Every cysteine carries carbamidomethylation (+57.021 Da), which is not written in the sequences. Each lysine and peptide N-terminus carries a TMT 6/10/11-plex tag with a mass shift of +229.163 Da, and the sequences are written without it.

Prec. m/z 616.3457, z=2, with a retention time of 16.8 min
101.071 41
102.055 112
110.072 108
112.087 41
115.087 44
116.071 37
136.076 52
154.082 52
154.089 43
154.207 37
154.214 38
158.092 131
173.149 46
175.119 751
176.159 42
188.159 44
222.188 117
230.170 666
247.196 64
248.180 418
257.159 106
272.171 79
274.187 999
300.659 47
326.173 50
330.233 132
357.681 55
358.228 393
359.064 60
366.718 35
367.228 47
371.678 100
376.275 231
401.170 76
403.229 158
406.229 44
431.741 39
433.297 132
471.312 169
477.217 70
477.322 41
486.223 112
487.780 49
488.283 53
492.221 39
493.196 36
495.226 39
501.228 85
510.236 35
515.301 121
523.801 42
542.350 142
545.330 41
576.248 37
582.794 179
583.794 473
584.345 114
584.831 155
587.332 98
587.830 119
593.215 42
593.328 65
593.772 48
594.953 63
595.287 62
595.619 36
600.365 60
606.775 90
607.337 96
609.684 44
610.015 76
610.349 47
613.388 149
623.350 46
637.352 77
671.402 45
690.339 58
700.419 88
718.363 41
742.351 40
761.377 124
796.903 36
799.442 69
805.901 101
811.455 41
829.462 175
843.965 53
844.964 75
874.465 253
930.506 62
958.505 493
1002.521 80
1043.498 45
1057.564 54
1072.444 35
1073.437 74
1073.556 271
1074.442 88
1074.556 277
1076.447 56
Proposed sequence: QLAASEEVR
Posterior probability: 99%
Calculated monoisotopic mass: 1230.6771 Da | Intensity explained: 47% | Cleavages seen: 8 of 8 | Protein match: Agmatine deiminase family protein (E8L03_20435, A0ABX6NKN5) | Position in protein: 54-62
Fragment annotation: {"y2": 274.187, "y1": 175.119, "intact tag": 230.170, "b7": 958.505, "b1": 358.228, "y8": 874.465, "b6": 829.462, "b2": 471.312, "y3": 403.229, "b4": 613.388, "b3": 542.350, "a1": 330.233, "y1-NH3": 158.092, "y7": 761.377, "imm(E)": 102.055, "y2-NH3": 257.159, "p-H2O^2": 607.337, "b5": 700.419, "a7": 930.506, "y6": 690.339, "b8": 1057.564, "imm(R-NH3)": 112.087, "imm(Q)": 101.071, "b6-H2O": 811.455}

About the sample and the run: Biological source: Oceanidesulfovibrio marinus. The sample: run type: fraction series; strain: CS1; material: cells. Protein digestion was performed with trypsin. Mass spectrometer Q Exactive Plus, fragmentation HCD.